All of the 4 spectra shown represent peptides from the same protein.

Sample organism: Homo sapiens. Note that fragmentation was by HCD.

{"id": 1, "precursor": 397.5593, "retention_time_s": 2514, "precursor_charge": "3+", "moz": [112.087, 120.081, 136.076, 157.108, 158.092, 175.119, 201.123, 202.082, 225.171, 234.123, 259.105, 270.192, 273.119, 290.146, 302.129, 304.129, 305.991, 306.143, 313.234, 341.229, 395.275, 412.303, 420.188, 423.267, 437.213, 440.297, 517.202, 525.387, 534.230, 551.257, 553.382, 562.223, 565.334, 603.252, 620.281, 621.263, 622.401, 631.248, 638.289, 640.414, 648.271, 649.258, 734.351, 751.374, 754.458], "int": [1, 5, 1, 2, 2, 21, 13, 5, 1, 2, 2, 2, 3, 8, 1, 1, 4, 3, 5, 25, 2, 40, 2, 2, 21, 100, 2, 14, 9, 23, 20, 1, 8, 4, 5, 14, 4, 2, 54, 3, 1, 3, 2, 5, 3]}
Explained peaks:
440.297  b4
638.289  y5
412.303  a4
341.229  b3
551.257  y4
175.119  y1
437.213  y3
553.382  b5
525.387  a5
621.263  y5-NH3
201.123  internal IS
534.230  y4-NH3
290.146  y2
202.082  internal SN
751.374  y6
620.281  y5-H2O
120.081  imm F
313.234  a3
622.401  b6-H2O
640.414  b6
273.119  y2-NH3
754.458  b7
158.092  y1-NH3
420.188  y3-NH3
423.267  b4-NH3
734.351  y6-NH3
270.192  b2
157.108  y1-H2O
112.087  imm R-NH3
Peptide call: RLAVISNFDR, probability 99%

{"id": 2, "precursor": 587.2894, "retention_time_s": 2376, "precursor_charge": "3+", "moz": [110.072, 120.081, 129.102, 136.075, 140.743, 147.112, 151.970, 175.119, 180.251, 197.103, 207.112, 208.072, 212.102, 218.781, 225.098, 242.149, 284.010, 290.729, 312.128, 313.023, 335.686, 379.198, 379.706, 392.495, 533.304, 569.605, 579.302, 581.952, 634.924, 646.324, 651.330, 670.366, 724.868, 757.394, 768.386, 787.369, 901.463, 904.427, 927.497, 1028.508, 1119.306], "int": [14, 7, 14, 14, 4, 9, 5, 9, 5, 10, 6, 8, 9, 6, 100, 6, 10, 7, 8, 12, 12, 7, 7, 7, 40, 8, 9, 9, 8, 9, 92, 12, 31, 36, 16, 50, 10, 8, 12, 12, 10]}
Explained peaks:
225.098  b2
651.330  y12++
533.304  y5
757.394  y7
724.868  y13++
768.386  y14++
110.072  imm H
136.075  imm Y
670.366  y6
335.686  y6++
927.497  y9
197.103  a2
175.119  y1
212.102  internal PN
312.128  b3
379.198  y7++
120.081  imm F
Peptide call: SHSFPNYGLSHGLTSR, probability 99%

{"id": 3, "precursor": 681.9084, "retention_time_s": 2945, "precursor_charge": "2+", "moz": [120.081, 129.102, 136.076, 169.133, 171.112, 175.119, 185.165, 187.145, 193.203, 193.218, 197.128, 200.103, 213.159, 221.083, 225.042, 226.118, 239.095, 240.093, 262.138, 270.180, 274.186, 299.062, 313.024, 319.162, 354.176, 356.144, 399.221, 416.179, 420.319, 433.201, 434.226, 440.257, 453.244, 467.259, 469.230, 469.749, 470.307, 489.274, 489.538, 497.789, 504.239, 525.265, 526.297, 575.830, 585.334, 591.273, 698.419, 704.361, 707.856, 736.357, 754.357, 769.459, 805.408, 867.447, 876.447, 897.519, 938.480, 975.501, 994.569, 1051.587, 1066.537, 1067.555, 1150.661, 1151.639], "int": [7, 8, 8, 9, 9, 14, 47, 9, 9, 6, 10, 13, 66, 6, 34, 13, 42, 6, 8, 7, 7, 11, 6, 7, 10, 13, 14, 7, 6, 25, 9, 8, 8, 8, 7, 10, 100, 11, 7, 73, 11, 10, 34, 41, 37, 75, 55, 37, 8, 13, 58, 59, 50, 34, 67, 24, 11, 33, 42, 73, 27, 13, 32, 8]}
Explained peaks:
470.307  y4
1051.587  y10
497.789  y9++
213.159  b2
769.459  y7
698.419  y6
185.165  a2
994.569  y9
575.830  y11++
585.334  y5
526.297  y10++
1150.661  y11
897.519  y8
175.119  y1
200.103  internal QA
226.118  internal PQ
489.274  y9-NH3++
197.128  internal PV
354.176  internal GPQA
525.265  internal PQALD
169.133  internal PV-CO
440.257  y8-H2O++
274.186  y2
Peptide call: LVVGPQALDPVVR, probability 99%

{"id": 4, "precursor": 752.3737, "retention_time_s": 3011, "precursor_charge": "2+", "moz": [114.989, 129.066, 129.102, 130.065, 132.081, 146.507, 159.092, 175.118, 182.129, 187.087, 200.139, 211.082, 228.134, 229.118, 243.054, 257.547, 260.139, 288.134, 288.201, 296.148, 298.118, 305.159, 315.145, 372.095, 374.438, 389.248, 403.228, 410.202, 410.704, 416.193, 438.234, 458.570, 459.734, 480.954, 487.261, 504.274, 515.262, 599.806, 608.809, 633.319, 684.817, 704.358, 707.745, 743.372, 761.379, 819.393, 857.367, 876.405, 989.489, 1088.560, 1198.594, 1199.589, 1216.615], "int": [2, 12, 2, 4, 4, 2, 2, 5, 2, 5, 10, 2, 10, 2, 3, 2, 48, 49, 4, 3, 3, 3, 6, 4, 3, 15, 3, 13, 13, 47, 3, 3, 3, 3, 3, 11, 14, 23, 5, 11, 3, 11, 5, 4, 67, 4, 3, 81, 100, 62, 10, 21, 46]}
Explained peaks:
989.489  y9
876.405  y8
761.379  y7
1088.560  y10
288.134  b2
260.139  a2
416.193  b3
1216.615  y11
599.806  y11-H2O++
1199.589  y11-NH3
389.248  y3
515.262  b4
129.066  internal GA
704.358  y6
633.319  y5
504.274  y4
200.139  internal QV-CO
228.134  internal QV
1198.594  y11-H2O
315.145  internal WQ
175.118  y1
608.809  y11++
288.201  y2
743.372  b6
229.118  internal LD
159.092  imm W
Peptide call: TWQVLDGAEDTLR, probability 99%

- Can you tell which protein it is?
  Haloacid dehalogenase-like hydrolase domain-containing protein 3 (HDHD3, Q9BSH5).

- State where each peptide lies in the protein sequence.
  SHSFPNYGLSHGLTSR (57-72), TWQVLDGAEDTLR (110-122), RLAVISNFDR (130-139), LVVGPQALDPVVR (210-222).

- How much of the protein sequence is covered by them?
  That is 52 of 251 residues, so 21%.